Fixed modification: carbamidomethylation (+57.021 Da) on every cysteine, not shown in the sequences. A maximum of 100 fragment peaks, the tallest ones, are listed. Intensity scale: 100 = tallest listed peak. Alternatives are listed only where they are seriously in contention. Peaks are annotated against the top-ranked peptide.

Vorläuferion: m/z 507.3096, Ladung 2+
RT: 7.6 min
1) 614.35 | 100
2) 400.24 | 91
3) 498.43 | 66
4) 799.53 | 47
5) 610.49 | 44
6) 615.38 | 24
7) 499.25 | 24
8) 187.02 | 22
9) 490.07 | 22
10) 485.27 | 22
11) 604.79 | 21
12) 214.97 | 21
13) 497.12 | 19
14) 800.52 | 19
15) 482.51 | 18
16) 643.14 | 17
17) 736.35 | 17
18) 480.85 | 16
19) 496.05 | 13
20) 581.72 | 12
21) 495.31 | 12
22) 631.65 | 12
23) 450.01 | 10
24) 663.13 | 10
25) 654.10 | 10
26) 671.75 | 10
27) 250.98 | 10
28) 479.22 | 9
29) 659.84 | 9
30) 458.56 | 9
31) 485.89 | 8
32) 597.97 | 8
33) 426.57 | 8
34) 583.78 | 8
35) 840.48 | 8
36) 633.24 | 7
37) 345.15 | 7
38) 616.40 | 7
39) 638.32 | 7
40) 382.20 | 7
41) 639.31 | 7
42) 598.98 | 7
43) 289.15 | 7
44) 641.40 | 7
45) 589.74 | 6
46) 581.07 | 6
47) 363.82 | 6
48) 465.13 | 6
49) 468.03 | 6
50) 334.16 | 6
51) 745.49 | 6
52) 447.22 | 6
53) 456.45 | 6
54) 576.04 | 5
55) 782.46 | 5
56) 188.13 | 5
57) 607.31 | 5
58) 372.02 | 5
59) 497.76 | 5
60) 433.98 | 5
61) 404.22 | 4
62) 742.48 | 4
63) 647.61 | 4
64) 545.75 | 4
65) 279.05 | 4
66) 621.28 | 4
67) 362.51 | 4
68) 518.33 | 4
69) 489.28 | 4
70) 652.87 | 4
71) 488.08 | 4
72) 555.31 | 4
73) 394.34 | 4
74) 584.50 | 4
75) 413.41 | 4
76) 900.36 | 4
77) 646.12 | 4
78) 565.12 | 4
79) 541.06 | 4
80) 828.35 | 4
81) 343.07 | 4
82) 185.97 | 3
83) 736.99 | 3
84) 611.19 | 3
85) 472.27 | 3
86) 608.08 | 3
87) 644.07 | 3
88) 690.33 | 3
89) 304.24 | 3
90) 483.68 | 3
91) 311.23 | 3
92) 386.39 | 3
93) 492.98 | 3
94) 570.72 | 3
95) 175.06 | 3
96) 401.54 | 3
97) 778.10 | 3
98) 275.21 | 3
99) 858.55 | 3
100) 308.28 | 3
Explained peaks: y1 = 175.06, a2 = 187.02, b2 = 214.97, b4-H2O = 382.20, b4 = 400.24, y3 = 404.22, b5-H2O = 479.22, b5 = 497.12, parent-H2O++ = 498.43, b6 = 610.49, y5 = 614.35, y5 M+1 = 615.38, y6 = 742.48, y7 = 799.53, y7 M+1 = 800.52
Putative IDs: {"TLGQPIKTR": "secure"}
Mods: none
Elemental formula: C44H80N14O13
Theoretical neutral mass: 1012.6029 Da
Mass error: +1.7 ppm
Cleavages seen: 6 of 8
From protein: Heat shock 70 kDa protein 4 (Hspa4, O88600)
Observed mass: 1012.605 Da

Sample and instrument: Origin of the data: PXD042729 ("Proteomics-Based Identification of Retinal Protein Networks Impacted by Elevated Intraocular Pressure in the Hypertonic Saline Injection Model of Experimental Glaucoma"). Material from Rattus norvegicus was analysed. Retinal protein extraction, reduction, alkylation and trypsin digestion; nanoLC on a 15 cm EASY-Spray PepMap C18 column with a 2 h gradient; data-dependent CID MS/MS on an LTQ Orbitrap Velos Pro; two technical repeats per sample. Sample details: strain: Brown Norway; material: retina; health: ocular hypertension; treatment: hypertonic saline episcleral vein injection; time: 3 weeks after ocular hypertension. Proteins were proteolysed with trypsin. The data come from LTQ Orbitrap Velos. Fragments were measured at unit resolution, so match them within 0.5 m/z.